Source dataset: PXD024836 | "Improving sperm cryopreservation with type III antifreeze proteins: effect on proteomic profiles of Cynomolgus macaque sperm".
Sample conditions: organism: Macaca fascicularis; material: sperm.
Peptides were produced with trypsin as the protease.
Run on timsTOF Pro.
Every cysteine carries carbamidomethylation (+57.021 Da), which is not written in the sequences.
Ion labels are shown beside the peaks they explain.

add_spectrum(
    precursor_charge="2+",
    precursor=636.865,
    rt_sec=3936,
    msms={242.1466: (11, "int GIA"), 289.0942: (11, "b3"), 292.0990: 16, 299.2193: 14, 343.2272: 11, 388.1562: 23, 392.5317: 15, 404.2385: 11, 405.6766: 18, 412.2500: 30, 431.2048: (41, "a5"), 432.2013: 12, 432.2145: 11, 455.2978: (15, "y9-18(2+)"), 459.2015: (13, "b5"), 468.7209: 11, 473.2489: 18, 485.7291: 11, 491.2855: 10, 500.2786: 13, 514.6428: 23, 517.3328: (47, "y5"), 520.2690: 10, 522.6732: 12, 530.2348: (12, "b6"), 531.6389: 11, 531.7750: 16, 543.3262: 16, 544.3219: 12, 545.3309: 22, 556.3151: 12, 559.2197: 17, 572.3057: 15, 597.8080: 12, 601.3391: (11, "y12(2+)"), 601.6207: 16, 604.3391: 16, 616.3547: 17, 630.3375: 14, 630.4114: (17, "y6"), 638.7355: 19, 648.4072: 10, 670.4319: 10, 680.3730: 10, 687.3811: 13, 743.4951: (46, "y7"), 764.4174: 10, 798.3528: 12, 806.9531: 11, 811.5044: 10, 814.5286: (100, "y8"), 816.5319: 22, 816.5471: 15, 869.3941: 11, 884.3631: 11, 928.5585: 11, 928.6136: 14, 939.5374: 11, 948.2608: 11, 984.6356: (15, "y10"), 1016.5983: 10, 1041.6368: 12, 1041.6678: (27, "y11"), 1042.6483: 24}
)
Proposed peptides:
* ACGGIALILSGLK [99%]
Modified residues: only the fixed ones | Calculated monoisotopic mass: 1271.7271 Da | Matched intensity: 34% | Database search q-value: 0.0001 | Observed mass: 1271.715 Da | Residues whose order the peaks leave open: G4-I5, L9-K13